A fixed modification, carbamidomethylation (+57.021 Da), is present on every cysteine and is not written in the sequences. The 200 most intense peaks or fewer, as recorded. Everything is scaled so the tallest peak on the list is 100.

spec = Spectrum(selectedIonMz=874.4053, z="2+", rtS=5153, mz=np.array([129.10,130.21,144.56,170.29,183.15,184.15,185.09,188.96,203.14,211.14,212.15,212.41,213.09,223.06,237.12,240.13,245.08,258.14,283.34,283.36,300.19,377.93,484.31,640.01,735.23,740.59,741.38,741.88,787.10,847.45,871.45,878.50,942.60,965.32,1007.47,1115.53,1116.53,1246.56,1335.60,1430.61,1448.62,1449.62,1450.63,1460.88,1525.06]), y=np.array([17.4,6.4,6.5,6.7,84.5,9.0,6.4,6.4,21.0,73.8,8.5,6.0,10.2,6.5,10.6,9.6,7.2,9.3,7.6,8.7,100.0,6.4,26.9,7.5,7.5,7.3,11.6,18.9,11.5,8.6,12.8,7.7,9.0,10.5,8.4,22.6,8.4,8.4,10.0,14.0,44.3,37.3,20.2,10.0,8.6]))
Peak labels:
300.19 y3
1448.62 b13
1449.62 b13 iso1
484.31 b4
1115.53 b10
203.14 y2
1450.63 b13 iso2
1430.61 b13-18
871.45 b8
240.13 b2-18
258.14 b2
1246.56 b11
1116.53 b10 iso1
Peptide call: KELLSQGDEDMSDPLA
Estimated confidence: 0.90
Modifications: none; Elemental formula: C72H118N18O30S; Calculated monoisotopic mass: 1746.7982 Da; Matched intensity: 44%; Bond coverage: 7 of 15; Taxon: Dicentrarchus labrax; Precursor neutral mass: 1746.796 Da; Stretches of unproven order: K1-E2, S5-D8, E9-D10, S12-D13, L15-A16

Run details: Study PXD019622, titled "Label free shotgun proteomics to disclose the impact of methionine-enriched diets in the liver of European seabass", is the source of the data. Sample from Dicentrarchus labrax. Conditions of this sample: material: liver; time: 85 days of feeding. Protease used: trypsin. Tandem mass spectra were obtained on Q Exactive.